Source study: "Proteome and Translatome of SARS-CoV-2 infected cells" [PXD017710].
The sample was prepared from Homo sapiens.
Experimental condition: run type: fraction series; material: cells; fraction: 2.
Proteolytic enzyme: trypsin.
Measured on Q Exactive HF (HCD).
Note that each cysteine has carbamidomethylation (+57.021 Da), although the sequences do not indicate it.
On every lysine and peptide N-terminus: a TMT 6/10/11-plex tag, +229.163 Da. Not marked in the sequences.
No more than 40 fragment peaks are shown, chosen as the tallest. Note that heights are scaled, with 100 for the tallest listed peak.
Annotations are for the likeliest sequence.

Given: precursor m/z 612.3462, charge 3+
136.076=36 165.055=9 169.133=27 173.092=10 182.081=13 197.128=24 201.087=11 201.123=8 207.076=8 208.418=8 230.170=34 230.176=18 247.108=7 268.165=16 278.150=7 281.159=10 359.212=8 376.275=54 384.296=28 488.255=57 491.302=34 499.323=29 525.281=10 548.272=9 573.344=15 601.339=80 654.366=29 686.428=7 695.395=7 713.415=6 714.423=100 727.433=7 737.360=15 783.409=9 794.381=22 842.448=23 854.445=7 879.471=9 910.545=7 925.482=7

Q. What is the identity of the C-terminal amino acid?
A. Lysine, i.e. K.

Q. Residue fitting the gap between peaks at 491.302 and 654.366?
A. For a gap of 163.064, the match is tyrosine (Y), with residue mass 163.063.

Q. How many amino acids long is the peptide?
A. 12 residues long.

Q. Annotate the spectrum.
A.
Imm-Y	136.076
internal PV-CO	169.133
internal AE-CO	173.092
internal PV	197.128
internal AE	201.087
tag ion	230.170
internal PVA	268.165
b1	359.212
y1	376.275
b2	488.255
y2	491.302
a3	573.344
b3	601.339
y3	654.366
a4	686.428
b4	714.423
y4	783.409
y5	854.445
b6	910.545
y6	925.482

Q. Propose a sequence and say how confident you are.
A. EEIIPVAAEYDK (99%)